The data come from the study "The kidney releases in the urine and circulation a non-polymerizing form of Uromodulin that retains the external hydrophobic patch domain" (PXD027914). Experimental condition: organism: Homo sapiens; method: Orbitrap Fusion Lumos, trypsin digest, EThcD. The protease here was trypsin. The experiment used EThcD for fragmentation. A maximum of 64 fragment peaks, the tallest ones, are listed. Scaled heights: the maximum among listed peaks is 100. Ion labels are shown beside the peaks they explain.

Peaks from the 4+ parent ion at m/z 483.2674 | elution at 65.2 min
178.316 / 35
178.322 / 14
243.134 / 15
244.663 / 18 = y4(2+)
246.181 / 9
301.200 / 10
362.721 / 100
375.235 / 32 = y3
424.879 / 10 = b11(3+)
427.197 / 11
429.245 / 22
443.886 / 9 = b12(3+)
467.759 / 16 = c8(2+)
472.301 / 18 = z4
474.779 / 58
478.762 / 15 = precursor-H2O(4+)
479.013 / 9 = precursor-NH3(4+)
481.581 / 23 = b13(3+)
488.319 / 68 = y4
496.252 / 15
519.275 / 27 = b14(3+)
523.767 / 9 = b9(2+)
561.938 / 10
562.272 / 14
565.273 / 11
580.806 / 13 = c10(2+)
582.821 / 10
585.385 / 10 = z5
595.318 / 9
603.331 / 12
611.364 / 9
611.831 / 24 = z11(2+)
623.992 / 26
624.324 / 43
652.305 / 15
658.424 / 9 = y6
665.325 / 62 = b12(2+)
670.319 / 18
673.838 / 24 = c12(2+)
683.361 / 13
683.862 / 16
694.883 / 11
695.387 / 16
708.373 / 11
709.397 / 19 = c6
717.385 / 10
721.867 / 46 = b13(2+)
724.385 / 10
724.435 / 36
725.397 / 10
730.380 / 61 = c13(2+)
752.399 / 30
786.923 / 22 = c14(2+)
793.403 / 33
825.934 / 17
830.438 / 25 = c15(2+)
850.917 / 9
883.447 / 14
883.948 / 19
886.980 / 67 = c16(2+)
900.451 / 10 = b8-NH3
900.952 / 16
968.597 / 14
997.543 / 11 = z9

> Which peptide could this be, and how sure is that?
DKPLHTQPEPEGILSLR (confidence 0.99)

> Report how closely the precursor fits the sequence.
That is an error of +4.4 ppm, since the calculated m/z is 483.2653.